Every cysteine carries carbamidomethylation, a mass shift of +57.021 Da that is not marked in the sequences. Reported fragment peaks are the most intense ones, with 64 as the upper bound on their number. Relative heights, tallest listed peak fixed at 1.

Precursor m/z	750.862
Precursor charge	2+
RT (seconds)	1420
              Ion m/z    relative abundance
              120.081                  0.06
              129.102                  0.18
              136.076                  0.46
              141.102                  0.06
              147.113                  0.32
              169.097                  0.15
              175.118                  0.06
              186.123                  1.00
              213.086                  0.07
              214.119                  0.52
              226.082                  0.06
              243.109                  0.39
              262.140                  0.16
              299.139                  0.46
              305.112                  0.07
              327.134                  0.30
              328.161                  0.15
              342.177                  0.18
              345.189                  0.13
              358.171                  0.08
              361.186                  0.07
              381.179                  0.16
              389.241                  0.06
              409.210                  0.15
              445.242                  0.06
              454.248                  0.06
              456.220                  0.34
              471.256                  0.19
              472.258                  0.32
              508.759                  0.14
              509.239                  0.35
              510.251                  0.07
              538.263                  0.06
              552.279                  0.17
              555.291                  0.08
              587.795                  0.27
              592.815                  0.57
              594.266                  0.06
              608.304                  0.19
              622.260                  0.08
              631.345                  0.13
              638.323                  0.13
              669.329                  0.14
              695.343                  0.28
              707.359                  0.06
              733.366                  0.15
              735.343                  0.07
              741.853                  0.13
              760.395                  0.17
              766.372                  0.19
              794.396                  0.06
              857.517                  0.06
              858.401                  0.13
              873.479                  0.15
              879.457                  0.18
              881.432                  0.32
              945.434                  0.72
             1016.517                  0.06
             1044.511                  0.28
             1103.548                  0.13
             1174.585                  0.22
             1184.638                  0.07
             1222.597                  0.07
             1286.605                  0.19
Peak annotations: 147.113 y(1), 262.140 y(2), 409.210 y(3), 638.323 y(5), 766.372 y(6), 879.457 y(7), 1016.517 y(8), 508.759 y(8)++, 1103.548 y(9), 552.279 y(9)++, 1174.585 y(10), 587.795 y(10)++, 669.329 y(11)++, 327.134 b(2), 622.260 b(5), 735.343 b(6), 129.102 y(1)-H2O, 299.139 a(2), 594.266 a(5), 741.853 precursor-H2O++, 358.171 int QTQ, 471.256 int IQTQ, 120.081 imm. F, 136.076 imm. Y
Sequence: YYASHIQTQFDK
Reliability: 99%
Modifications: none; Bonds covered: 10 of 11; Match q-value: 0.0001; Source protein: Uncharacterized protein (PSYICH_LOCUS665, A0A9P0CKB1); Residues: 32-43; Species: Psylliodes chrysocephalus; Neutral mass: 1499.709 Da

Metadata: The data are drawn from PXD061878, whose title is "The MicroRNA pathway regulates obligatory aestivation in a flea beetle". Sampled organism(s): Psylliodes chrysocephalus. The sample was digested using trypsin. MS instrument: Q Exactive | fragmentation: HCD.